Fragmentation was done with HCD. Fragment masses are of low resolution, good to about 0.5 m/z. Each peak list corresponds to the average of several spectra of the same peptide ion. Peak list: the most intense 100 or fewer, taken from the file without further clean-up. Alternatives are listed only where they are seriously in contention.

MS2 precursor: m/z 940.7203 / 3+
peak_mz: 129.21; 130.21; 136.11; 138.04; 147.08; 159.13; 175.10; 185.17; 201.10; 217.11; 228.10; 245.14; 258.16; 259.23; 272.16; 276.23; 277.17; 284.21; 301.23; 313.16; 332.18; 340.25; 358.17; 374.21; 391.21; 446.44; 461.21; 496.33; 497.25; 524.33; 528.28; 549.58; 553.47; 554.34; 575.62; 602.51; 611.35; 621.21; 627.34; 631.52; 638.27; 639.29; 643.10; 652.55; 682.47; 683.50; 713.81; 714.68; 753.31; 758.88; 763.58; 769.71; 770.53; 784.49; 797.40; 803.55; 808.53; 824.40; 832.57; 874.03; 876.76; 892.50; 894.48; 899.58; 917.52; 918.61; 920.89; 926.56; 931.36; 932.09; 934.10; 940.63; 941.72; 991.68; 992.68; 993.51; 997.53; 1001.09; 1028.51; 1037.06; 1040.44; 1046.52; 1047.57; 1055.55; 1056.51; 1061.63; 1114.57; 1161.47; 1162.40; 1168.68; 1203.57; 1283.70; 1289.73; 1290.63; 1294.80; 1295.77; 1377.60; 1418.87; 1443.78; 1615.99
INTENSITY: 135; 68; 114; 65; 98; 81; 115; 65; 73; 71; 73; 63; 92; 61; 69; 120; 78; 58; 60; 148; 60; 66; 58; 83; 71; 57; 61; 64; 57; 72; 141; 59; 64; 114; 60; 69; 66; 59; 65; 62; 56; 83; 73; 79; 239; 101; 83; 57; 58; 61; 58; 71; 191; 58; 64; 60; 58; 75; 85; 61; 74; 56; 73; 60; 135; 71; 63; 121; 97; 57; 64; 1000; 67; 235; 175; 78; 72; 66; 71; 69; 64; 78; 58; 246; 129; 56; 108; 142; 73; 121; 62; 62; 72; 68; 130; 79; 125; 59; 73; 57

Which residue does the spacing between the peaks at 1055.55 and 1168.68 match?
Subtraction gives 113.13, which matches the residue mass of leucine or isoleucine (L/I) (113.08).

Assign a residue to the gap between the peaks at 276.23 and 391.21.
The spacing of 114.98 matches aspartate (D), whose residue mass is 115.03.

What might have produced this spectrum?
AESVHGTPFEIDC[+57.0215]SEDEFSEYDEK
Probability correct: 0.99

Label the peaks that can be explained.
y1-H2O (129.21), imm Y (136.11), y1 (147.08), b2 (201.10), y2 (276.23), y3 (391.21), a5 (496.33), b5 (524.33), b10²⁺ (528.28), y4 (554.34), b7 (682.47), y12²⁺ (769.71), y6 (770.53), y7 (917.52), y7 M+1 (918.61), b9 (926.56), y8-H2O (1028.51), y8 (1046.52), y8 M+1 (1047.57), b10 (1055.55), b10 M+1 (1056.51), y9 (1161.47), y9 M+1 (1162.40), b11 (1168.68), b12 (1283.70), y10 (1290.63), y11 (1377.60), b13 (1443.78)

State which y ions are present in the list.
y1, y2, y3, y4, y6, y7, y8, y9, y10, y11 and y12.

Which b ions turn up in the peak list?
b2, b5, b7, b9, b10, b11, b12 and b13.

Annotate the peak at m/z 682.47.
For m/z 682.47, the assignment is b7: the first 7 residues (AESVHGT), charge 1+.